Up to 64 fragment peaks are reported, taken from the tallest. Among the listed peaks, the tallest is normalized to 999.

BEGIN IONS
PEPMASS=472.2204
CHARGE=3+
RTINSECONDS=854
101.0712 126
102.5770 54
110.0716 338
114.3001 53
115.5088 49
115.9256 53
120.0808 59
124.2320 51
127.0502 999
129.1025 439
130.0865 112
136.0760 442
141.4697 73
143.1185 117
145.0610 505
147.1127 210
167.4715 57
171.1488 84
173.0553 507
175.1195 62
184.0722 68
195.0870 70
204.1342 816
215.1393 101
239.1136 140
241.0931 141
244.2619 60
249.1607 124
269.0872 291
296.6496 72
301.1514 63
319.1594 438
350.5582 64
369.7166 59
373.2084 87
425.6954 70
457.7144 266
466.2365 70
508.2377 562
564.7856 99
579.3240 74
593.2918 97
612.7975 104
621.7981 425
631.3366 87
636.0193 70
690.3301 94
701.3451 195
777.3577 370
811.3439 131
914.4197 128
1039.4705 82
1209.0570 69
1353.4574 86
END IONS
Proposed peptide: GDGGITHSEEIN(deam)GK
Estimated probability: 0.99
Competing matches: nothing close
Elemental formula: C57H91N17O25 | Calculated monoisotopic mass: 1413.6372 Da | Precursor error: +1.5 ppm | Measured neutral mass: 1413.639 Da | Residues the ladder does not order: G1-D2, E9-I11
Peak labels: y1 147.11 | y2 204.13 | y3 319.16 | y6 690.33 | y7 777.36 | y8 914.42 | y8++ 457.71 | y9++ 508.24 | y10++ 564.79 | y11++ 593.29 | y12++ 621.80 | b2 173.06 | y1-H2O 129.10 | y1-NH3 130.09 | y3-H2O 301.15 | y12-H2O++ 612.80 | b4-H2O 269.09 | a2 145.06 | int IT 215.14 | int TH 239.11 | imm H 110.07

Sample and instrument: Species sampled: Homo sapiens. Sample conditions: run type: fraction series; strain: MHCC97H; material: cells; health: hepatocellular carcinoma; method: Q Exactive, data-dependent LC-MS/MS; fraction: fraction 7. Frag. method: HCD.